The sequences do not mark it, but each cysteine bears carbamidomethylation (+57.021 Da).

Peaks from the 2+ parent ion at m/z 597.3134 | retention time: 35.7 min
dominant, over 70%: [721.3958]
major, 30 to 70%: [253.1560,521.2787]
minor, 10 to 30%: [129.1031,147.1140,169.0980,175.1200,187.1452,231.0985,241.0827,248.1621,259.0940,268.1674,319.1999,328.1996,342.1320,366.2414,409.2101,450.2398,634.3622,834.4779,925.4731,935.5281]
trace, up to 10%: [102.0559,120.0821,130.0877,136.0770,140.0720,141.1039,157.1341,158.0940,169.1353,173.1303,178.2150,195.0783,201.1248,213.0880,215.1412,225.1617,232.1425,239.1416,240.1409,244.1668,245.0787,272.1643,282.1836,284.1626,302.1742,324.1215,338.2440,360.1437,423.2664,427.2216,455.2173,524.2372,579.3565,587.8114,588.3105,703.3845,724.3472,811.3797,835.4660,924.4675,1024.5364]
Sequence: EETISIAMATK
Confidence: confident, 99%
PTMs: none; Molecular formula: C50H88N12O19S; Theoretical neutral mass: 1192.6009 Da; Precursor mass error: +9.5 ppm; Bonds covered: 9 of 10; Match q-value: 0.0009; Measured neutral mass: 1192.612 Da; Specificity: one end was not made by the enzyme; Order not shown by the fragments: none
Assigned peaks:
147.1140	y1
248.1621	y2
319.1999	y3
450.2398	y4
521.2787	y5
634.3622	y6
721.3958	y7
834.4779	y8
935.5281	y9
259.0940	b2
360.1437	b3
129.1031	y1-H2O
130.0877	y1-NH3
302.1742	y3-NH3
703.3845	y7-H2O
241.0827	b2-H2O
342.1320	b3-H2O
455.2173	b4-H2O
102.0559	a1
231.0985	a2
588.3105	precursor-H2O^2
173.1303	int(IS-CO)
187.1452	int(TI-CO)
201.1248	int(IS)
215.1412	int(TI)
272.1643	int(SIA)

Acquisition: The sample: run type: standard; material: synthetic tryptic peptide pool. Spectra were acquired by HCD fragmentation; the instrument was Orbitrap Fusion ETD. The peptides are synthetic standards.